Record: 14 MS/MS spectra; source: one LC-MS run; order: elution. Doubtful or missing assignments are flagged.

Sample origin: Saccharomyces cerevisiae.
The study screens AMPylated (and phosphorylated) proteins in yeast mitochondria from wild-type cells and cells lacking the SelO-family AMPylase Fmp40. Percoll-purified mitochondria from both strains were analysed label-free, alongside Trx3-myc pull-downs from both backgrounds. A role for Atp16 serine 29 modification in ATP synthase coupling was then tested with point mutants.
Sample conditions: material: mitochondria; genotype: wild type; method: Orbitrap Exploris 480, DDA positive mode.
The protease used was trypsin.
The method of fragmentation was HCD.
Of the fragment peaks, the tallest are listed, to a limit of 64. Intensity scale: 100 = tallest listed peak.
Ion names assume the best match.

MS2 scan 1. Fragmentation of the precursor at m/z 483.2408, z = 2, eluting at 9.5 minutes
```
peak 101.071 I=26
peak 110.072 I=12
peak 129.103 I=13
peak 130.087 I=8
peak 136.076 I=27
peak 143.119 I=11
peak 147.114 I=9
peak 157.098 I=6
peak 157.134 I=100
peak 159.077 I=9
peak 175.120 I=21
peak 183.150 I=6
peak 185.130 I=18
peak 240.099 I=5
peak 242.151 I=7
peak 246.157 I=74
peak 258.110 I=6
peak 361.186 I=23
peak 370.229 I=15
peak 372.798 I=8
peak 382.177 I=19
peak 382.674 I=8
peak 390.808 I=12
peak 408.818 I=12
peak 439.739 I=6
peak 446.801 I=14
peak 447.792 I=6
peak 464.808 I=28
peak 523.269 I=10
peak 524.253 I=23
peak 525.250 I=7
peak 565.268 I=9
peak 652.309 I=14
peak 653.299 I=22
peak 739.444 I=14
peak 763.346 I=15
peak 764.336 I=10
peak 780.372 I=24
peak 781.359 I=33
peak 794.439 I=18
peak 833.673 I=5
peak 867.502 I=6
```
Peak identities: 175.12 is y1, 246.16 is y2, 361.19 is y3, 524.25 is y4, 653.30 is y5, 781.36 is y6, 185.13 is b2, 763.35 is y6-H2O, 764.34 is y6-NH3, 382.18 is y6-H2O++, 382.67 is y6-NH3++, 157.13 is a2, 240.10 is QE-H2O internal, 242.15 is IQ internal, 258.11 is QE internal, 101.07 is Q immonium, 136.08 is Y immonium
Candidates:
1) AIQEYN(+0.98)AR (prob. 99%)
Error: +5.8 ppm
Explained intensity: 61%
Protein's organism: Saccharomyces cerevisiae
Precursor neutral mass: 964.467 Da

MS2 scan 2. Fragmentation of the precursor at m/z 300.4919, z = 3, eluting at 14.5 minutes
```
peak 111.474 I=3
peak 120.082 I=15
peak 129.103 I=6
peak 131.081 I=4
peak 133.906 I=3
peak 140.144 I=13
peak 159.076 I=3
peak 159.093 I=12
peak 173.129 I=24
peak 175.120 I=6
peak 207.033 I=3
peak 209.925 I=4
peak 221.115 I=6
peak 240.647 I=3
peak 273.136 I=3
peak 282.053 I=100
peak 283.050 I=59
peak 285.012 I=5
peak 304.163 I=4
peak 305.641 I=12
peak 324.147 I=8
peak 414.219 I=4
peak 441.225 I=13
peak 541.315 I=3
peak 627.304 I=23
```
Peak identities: 175.12 is y1, 304.16 is y2, 441.23 is y3, 221.12 is y3++, 627.30 is y4, 414.22 is y6++, 159.08 is b2, 305.64 is y4-NH3++, 131.08 is a2, 159.09 is W immonium
Candidates:
1) ASIWHER isolated at M+1 (prob. 99%)
Explained intensity: 25%
Protein's organism: Saccharomyces cerevisiae
Precursor neutral mass: 898.454 Da (M+1 peak)

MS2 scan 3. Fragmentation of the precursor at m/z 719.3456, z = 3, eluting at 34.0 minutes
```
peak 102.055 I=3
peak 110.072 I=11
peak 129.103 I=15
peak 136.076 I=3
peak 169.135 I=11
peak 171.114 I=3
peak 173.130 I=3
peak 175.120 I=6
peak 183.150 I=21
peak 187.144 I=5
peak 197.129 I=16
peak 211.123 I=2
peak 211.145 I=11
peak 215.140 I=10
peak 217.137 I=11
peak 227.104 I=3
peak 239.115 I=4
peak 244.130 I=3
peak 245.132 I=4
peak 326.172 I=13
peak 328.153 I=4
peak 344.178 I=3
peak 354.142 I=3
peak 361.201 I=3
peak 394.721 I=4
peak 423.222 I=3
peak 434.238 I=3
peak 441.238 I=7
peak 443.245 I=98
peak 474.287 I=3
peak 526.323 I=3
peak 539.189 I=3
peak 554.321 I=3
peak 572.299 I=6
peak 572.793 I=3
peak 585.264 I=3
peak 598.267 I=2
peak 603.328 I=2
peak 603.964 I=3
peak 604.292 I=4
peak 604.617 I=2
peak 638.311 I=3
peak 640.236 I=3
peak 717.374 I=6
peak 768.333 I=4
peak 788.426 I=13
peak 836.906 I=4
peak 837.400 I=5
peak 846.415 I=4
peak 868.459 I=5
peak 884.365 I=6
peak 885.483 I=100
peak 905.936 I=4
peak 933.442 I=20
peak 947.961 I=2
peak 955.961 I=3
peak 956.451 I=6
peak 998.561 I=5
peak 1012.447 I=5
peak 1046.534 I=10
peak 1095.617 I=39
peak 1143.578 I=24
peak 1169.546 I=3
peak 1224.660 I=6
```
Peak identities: 175.12 is y1, 361.20 is y2, 474.29 is y3, 603.33 is y4, 717.37 is y5, 846.42 is y6, 933.44 is y7, 1046.53 is y8, 1143.58 is y9, 572.30 is y9++, 836.91 is y14++, 955.96 is y16++, 245.13 is b2, 598.27 is b5, 328.15 is b6++, 884.37 is b8, 1012.45 is b9, 344.18 is y2-NH3, 217.14 is a2, 354.14 is THD internal, 102.06 is E immonium, 110.07 is H immonium, 837.40 is y14++ 13C
Candidates:
1) LMTHDGNDKPLSENEIWR isolated at M+1 (prob. 70%)
2) LMTHDGN(+0.98)DKPLSENEIWR (prob. 15%)
Either deamidation, or the instrument picked a heavier isotope.
Protein's organism: Saccharomyces cerevisiae
Precursor neutral mass: 2155.015 Da (M+1 peak)

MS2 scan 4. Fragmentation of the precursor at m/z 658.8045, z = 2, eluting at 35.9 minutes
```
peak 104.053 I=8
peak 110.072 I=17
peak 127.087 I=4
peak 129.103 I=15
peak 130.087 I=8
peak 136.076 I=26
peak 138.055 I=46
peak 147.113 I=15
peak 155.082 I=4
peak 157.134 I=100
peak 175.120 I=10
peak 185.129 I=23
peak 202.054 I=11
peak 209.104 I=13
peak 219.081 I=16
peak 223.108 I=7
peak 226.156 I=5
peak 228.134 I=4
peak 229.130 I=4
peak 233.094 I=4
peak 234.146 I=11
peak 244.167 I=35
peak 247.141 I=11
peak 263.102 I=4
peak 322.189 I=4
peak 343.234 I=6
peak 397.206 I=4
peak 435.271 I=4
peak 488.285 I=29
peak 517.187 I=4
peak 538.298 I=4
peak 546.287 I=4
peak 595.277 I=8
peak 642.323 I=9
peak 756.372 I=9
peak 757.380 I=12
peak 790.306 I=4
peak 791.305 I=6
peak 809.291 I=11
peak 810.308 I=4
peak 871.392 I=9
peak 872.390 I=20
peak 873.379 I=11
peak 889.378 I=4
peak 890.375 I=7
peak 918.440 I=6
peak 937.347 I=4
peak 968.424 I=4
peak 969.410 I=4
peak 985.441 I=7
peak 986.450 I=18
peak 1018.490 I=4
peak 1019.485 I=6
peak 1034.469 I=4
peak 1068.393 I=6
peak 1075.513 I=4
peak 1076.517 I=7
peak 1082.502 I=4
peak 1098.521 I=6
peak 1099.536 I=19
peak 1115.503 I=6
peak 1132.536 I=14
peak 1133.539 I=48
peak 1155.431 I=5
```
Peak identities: 175.12 is y1, 538.30 is y4, 756.37 is y6, 871.39 is y7, 985.44 is y8, 1098.52 is y9, 219.08 is b2, 968.42 is y8-NH3, 155.08 is b2-CH4SO, 104.05 is M immonium, 136.08 is Y immonium
Candidates:
1) AM(+15.99)LNN(+0.98)SMSLYR (prob. 85%)
Error: +3.3 ppm
Explained intensity: 14%
Protein's organism: Saccharomyces cerevisiae
Precursor neutral mass: 1315.594 Da

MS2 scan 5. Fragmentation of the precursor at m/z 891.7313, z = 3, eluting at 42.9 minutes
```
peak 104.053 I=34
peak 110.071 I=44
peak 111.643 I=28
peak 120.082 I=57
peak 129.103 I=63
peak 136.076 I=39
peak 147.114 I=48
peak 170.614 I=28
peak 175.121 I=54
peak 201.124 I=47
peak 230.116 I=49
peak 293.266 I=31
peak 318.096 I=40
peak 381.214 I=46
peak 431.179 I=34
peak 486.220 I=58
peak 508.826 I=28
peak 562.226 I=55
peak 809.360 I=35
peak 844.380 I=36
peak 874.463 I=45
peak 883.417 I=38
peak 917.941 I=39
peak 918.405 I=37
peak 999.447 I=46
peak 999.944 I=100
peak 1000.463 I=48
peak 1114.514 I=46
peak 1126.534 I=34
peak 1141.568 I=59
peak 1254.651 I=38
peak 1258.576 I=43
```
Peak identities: 147.11 is y1, 381.21 is y3, 1114.51 is y9, 844.38 is y14++, 999.45 is y16++, 201.12 is b2, 431.18 is b4, 562.23 is b5, 129.10 is y1-H2O, 318.10 is SDD internal, 104.05 is M immonium, 110.07 is H immonium, 120.08 is F immonium, 136.08 is Y immonium, 999.94 is y16++ 13C
Candidates:
1) LSDDMIYFSNEKDHHDSAWYAK isolated at M+1 (prob. 80%)
2) LSDDMIYFSN(+0.98)EKDHHDSAWYAK (prob. 10%)
Either deamidation, or the instrument picked a heavier isotope.
Protein's organism: Saccharomyces cerevisiae
Precursor neutral mass: 2672.172 Da (M+1 peak)

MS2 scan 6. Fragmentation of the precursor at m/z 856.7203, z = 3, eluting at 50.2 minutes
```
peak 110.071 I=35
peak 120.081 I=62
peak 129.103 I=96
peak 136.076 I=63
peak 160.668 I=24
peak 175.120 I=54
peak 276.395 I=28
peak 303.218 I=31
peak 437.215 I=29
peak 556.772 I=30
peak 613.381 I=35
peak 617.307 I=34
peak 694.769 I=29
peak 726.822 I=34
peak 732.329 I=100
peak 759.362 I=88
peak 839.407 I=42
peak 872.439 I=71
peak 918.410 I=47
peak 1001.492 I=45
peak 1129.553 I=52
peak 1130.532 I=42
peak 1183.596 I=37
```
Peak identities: 175.12 is y1, 437.22 is y3, 759.36 is y6, 872.44 is y7, 1001.49 is y8, 1129.55 is y9, 918.41 is y15++, 617.31 is b5, 732.33 is b6, 556.77 is y9-NH3++, 110.07 is H immonium, 120.08 is F immonium
Candidates:
1) KEMEVDPSNM(+15.99)NFQELANHFDR isolated at M+1 (prob. 90%)
Explained intensity: 58%
Protein's organism: Saccharomyces cerevisiae
Precursor neutral mass: 2567.139 Da (M+1 peak)

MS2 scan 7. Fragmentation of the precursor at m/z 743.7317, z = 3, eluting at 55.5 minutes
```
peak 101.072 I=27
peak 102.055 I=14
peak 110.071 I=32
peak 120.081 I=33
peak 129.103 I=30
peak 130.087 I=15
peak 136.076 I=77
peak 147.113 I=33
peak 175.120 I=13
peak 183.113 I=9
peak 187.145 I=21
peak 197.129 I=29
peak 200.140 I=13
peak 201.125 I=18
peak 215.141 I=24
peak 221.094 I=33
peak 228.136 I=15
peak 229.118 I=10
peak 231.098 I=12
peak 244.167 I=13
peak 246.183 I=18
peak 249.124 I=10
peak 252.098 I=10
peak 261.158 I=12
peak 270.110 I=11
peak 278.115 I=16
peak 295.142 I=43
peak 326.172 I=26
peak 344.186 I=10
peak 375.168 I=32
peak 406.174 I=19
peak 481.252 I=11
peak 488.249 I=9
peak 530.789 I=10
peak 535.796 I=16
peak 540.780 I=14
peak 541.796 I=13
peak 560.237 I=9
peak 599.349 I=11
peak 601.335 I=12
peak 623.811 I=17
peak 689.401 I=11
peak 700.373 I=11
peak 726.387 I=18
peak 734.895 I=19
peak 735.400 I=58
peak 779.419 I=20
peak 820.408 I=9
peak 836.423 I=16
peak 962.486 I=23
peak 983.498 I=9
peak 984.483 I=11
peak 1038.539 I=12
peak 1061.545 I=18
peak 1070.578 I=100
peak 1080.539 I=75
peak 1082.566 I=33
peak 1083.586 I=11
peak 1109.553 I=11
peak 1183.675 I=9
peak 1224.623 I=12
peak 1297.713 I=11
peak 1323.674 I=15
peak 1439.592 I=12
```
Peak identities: 175.12 is y1, 689.40 is y6, 1070.58 is y9, 535.80 is y9++, 1183.68 is y10, 1297.71 is y11, 779.42 is y13++, 215.14 is b2, 344.19 is b3, 197.13 is b2-H2O, 326.17 is b3-H2O, 962.49 is b17-H2O++, 187.15 is a2, 375.17 is NPY internal, 102.06 is E immonium, 110.07 is H immonium, 120.08 is F immonium, 136.08 is Y immonium
Candidates:
1) ITELTNPYNIPFHNSTVLR (prob. 99%)
Error: +6.4 ppm
Explained intensity: 38%
Protein's organism: Saccharomyces cerevisiae
Precursor neutral mass: 2228.173 Da

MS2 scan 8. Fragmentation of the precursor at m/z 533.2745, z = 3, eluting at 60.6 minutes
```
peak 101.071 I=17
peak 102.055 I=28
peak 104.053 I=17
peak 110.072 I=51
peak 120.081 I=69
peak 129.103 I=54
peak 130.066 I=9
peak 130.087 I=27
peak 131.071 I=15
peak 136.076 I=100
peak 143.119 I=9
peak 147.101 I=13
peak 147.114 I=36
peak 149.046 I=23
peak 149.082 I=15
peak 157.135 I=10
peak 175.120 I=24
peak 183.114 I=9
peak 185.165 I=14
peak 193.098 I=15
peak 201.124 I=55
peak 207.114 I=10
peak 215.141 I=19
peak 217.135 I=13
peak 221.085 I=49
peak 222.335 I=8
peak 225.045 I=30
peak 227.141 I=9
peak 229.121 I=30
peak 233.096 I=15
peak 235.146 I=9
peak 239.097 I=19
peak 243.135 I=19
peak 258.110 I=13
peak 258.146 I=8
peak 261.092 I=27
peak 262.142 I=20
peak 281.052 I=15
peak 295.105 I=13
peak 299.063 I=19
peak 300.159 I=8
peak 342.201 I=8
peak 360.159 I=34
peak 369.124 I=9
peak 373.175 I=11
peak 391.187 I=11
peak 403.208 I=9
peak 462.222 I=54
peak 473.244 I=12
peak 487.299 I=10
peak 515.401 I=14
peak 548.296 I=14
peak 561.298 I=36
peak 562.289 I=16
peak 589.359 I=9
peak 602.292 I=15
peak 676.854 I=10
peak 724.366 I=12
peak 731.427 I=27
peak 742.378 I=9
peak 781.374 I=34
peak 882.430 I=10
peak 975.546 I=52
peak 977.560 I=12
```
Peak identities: 147.11 is y1, 262.14 is y2, 391.19 is y3, 462.22 is y4, 561.30 is y5, 724.37 is y6, 781.37 is y7, 882.43 is y8, 261.09 is b2, 360.16 is b3, 473.24 is b4, 602.29 is b5, 129.10 is y1-H2O, 130.09 is y1-NH3, 373.18 is y3-H2O, 233.10 is a2, 300.16 is VAE internal, 102.06 is E immonium, 104.05 is M immonium, 136.08 is Y immonium
Candidates:
1) MEVIELTGYVAEDK isolated at M+1 (prob. 90%)
Explained intensity: 40%
Protein's organism: Saccharomyces cerevisiae
Precursor neutral mass: 1596.802 Da (M+1 peak)

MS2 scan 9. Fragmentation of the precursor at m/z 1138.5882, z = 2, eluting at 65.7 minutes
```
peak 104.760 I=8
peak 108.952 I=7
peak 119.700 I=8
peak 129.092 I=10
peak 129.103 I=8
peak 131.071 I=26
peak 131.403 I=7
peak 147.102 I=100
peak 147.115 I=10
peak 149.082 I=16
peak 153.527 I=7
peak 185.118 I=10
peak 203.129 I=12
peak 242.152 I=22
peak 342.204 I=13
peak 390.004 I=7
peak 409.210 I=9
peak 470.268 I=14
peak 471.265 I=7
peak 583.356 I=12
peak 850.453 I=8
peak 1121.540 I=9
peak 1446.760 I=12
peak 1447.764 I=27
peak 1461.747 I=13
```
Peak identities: 147.12 is y1, 409.21 is y3, 850.45 is y7, 1446.76 is y12, 342.20 is b3, 470.27 is b4, 583.36 is b5, 129.10 is y1-H2O, 1447.76 is y12 13C
Candidates:
1) EVIQIMDPEQEIALKEFDK isolated at M+1 (prob. 90%)
Explained intensity: 30%
Protein's organism: Saccharomyces cerevisiae
Precursor neutral mass: 2275.162 Da (M+1 peak)

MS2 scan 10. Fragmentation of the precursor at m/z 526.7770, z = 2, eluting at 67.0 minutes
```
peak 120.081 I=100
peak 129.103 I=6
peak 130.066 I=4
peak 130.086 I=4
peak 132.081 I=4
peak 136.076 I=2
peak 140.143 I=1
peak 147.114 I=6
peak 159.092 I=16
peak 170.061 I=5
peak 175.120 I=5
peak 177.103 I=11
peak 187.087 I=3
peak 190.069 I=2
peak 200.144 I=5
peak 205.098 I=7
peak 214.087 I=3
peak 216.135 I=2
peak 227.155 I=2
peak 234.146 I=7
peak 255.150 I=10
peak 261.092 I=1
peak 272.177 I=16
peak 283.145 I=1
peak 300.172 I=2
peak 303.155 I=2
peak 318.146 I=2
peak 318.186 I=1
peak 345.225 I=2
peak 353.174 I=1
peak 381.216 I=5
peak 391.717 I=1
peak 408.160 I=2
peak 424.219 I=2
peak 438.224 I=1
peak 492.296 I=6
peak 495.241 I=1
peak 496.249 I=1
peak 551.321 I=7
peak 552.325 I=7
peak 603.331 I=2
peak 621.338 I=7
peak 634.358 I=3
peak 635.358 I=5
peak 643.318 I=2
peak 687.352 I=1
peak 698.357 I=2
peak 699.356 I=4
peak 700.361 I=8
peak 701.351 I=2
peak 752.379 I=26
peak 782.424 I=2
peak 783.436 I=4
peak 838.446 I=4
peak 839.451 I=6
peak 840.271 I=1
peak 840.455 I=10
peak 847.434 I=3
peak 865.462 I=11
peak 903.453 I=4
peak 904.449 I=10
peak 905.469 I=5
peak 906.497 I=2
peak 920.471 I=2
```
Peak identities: 175.12 is y1, 345.23 is y3, 492.30 is y4, 621.34 is y5, 752.38 is y6, 865.46 is y7, 300.17 is b2, 603.33 is y5-H2O, 272.18 is a2, 261.09 is ME internal, 408.16 is MEF internal, 120.08 is F immonium, 159.09 is W immonium
Candidates:
1) WLMEFVAR isolated at M+1 (prob. 99%)
Explained intensity: 50%
Protein's organism: Saccharomyces cerevisiae
Precursor neutral mass: 1051.539 Da (M+1 peak)

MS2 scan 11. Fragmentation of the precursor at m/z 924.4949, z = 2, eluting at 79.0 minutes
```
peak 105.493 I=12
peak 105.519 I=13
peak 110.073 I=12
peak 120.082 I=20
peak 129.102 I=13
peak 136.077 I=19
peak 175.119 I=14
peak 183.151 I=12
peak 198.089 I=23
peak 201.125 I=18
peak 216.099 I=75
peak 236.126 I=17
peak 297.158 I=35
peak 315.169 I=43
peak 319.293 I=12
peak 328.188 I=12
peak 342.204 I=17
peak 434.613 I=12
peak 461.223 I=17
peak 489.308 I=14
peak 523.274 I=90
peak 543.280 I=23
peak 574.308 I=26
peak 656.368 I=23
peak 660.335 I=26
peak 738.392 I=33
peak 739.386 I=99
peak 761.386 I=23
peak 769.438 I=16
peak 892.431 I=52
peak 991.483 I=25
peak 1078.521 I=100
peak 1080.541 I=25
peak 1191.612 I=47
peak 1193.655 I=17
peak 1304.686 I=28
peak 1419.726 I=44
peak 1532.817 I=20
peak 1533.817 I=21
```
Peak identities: 175.12 is y1, 523.27 is y4, 660.34 is y5, 761.39 is y6, 892.43 is y7, 991.48 is y8, 1078.52 is y9, 1191.61 is y10, 1304.69 is y11, 1419.73 is y12, 1532.82 is y13, 216.10 is b2, 315.17 is b3, 543.28 is b5, 656.37 is b6, 769.44 is b7, 198.09 is b2-H2O, 297.16 is b3-H2O, 201.13 is TV internal, 328.19 is VLD internal, 342.20 is LDL internal, 110.07 is H immonium, 1533.82 is y13 13C
Candidates:
1) NTVLDLLSVMTHPHNR isolated at M+1 (prob. 90%)
Explained intensity: 68%
Protein's organism: Saccharomyces cerevisiae
Precursor neutral mass: 1846.975 Da (M+1 peak)

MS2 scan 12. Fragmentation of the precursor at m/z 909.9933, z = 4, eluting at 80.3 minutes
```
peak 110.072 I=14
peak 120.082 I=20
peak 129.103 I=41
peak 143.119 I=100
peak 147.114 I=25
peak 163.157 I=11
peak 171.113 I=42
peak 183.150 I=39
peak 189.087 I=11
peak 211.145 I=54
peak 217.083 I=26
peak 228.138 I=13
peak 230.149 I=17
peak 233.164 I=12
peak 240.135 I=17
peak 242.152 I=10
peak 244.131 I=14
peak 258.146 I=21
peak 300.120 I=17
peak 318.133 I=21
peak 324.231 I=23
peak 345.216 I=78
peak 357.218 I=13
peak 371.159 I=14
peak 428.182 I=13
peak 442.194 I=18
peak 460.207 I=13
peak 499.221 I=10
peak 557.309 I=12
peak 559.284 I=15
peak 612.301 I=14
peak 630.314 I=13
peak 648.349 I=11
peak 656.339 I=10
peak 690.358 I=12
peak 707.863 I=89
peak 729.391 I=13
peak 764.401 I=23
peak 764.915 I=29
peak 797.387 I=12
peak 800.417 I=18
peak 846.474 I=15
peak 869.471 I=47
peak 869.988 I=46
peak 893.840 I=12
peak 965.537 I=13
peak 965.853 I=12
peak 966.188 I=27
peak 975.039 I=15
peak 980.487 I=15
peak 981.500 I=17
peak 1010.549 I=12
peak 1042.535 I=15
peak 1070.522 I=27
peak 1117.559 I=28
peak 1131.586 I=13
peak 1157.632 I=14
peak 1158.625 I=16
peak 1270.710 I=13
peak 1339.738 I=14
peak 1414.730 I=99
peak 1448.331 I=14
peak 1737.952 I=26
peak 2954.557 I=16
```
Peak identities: 147.11 is y1, 345.22 is y3, 980.49 is y9, 1117.56 is y10, 559.28 is y10++, 1414.73 is y13, 707.86 is y13++, 764.40 is y14++, 1737.95 is y16, 869.47 is y16++, 965.54 is y27+++, 171.11 is b2, 258.15 is b3, 630.31 is b7, 129.10 is y1-H2O, 800.42 is y8-NH3, 240.14 is b3-H2O, 612.30 is b7-H2O, 143.12 is a2, 230.15 is a3, 183.15 is PI-CO internal, 189.09 is SE-CO internal, 211.15 is PI internal, 217.08 is SE internal, 228.14 is AGV internal, 244.13 is TAA internal, 300.12 is SET-H2O internal, 318.13 is SET internal, 324.23 is IPI internal, 357.22 is TAAI internal, 110.07 is H immonium, 120.08 is F immonium
Candidates:
1) GISETAAIFAGVDVTKEPIPIIPTVHYNMGGIPTK (prob. 90%)
Error: +4.6 ppm
Explained intensity: 67%
Protein's organism: Saccharomyces cerevisiae
Precursor neutral mass: 3635.944 Da
Specificity: one end was not made by the enzyme

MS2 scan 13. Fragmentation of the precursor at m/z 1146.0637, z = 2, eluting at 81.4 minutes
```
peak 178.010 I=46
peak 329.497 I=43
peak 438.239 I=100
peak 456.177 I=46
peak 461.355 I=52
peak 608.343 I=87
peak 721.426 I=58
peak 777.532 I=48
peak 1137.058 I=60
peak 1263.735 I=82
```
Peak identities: 438.24 is y4, 608.34 is y6, 721.43 is y7, 1263.74 is y12, 1137.06 is precursor-NH3++
Candidates:
1) QGNPENDGSGAPFNAIIAVSFGK isolated at M+1 (prob. 55%)
Precursor neutral mass: 2290.113 Da (M+1 peak)

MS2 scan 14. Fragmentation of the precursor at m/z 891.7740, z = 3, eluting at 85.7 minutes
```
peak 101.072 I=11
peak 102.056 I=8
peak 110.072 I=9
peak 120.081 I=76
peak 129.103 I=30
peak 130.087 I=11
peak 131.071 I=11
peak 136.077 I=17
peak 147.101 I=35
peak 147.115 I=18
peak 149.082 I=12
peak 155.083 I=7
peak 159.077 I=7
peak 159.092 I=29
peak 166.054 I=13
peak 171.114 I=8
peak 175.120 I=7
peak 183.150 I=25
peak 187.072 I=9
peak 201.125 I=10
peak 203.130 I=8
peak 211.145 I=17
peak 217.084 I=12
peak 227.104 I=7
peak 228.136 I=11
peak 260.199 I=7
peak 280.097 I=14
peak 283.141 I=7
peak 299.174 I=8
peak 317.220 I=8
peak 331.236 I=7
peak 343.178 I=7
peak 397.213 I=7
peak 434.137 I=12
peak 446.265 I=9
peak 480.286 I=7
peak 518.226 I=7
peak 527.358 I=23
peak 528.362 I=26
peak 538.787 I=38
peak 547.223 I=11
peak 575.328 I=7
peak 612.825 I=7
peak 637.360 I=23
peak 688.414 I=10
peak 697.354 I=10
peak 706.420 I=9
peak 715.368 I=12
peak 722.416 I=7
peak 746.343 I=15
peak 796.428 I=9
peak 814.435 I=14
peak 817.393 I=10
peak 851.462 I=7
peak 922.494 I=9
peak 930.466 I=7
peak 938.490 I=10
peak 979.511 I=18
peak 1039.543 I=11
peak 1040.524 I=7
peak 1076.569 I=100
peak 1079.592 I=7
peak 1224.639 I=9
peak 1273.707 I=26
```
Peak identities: 147.12 is y1, 480.29 is y4, 722.42 is y6, 851.46 is y7, 938.49 is y8, 1039.54 is y9, 343.18 is b3, 130.09 is y1-NH3, 129.10 is a2, 101.07 is Q immonium, 102.06 is E immonium, 120.08 is F immonium, 136.08 is Y immonium, 159.09 is W immonium
Candidates:
1) GVWFDSSNQPLSSDLTSEIEGLYK isolated at M+1 (prob. 85%)
Explained intensity: 26%
Protein's organism: Saccharomyces cerevisiae
Precursor neutral mass: 2672.300 Da (M+1 peak)